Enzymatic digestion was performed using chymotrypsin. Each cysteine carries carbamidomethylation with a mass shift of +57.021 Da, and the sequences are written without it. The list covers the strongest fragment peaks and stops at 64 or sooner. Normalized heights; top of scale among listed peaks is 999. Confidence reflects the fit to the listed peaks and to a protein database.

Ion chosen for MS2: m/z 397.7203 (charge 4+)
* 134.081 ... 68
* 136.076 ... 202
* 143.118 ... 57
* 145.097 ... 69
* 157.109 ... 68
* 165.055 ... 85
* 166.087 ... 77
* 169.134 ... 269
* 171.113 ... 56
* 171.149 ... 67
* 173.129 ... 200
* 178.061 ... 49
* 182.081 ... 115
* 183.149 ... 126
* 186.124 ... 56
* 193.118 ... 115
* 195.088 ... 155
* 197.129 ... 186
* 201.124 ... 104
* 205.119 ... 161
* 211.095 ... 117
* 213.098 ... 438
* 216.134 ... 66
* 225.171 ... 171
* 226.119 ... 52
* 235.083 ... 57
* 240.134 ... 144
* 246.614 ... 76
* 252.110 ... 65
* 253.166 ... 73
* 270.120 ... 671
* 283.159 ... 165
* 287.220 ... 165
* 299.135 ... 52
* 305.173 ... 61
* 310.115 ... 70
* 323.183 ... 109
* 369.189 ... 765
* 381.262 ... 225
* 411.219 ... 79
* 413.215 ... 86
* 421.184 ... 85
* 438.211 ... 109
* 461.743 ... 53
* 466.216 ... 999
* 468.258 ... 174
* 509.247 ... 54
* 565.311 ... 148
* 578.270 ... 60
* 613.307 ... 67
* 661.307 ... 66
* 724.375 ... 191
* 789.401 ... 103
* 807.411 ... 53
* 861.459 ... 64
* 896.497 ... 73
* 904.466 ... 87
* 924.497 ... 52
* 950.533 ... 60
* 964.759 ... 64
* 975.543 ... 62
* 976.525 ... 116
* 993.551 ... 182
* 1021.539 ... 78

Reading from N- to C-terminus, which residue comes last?
H = histidine.

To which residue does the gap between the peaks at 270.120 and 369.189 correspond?
A difference of 99.069 is observed; it matches valine (V), residue mass 99.068.

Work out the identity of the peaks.
213.098: y2 +GH; 270.120: y3 +G; 369.189: y4 +V; 468.258: y5 +V; 565.311: y6 +P; 283.159: y6^2+; 186.124: b2 +KG; 323.183: b3 +H; 438.211: b4 +D; 509.247: b5 +A; 724.375: b7 +SK; 413.215: b8^2+ +T; 924.497: b9 +V; 195.088: y2-18; 252.110: y3-18; 305.173: b3-18; 421.184: b4-17; 211.095: b4-17^2+; 246.614: b5-17^2+; 578.270: b6-18; 807.411: b8-18; 896.497: a9; 310.115: int GHD

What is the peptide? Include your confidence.
KGHDASKTVVPVVGGH
Certainty: 0.99